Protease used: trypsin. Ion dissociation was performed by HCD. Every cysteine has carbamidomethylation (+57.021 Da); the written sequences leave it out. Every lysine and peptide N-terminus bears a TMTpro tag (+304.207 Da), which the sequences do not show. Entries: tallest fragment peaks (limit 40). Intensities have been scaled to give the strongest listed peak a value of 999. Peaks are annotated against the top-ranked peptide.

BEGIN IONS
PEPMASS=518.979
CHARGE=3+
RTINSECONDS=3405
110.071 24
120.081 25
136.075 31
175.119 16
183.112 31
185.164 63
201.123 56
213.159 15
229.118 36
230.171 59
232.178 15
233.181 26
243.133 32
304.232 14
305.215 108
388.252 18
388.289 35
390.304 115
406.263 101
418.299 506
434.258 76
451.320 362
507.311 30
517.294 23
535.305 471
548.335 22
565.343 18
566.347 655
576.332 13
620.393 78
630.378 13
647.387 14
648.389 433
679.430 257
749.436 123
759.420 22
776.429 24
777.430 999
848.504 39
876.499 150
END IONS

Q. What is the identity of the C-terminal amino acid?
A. Lysine (K)

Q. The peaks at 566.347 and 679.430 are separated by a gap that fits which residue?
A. The gap is 113.083, which matches leucine or isoleucine (L/I), residue mass 113.084.

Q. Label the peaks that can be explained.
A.
451.32 → y1 +K
566.35 → y2 +D
679.43 → y3 +L
406.26 → b1 +T
535.31 → b2 +E
648.39 → b3 +L
777.43 → b4 +E
876.50 → b5 +V
548.34 → y2-H2O
517.29 → b2-H2O
630.38 → b3-H2O
759.42 → b4-H2O
507.31 → a2
620.39 → a3
749.44 → a4
848.50 → a5
185.16 → internal-VL-CO
201.12 → internal-EV-CO
213.16 → internal-VL
229.12 → internal-EV
243.13 → internal-EL
305.22 → tag ion

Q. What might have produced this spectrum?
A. TELEVLDK
How sure: very high

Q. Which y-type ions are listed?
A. y1, y2 and y3.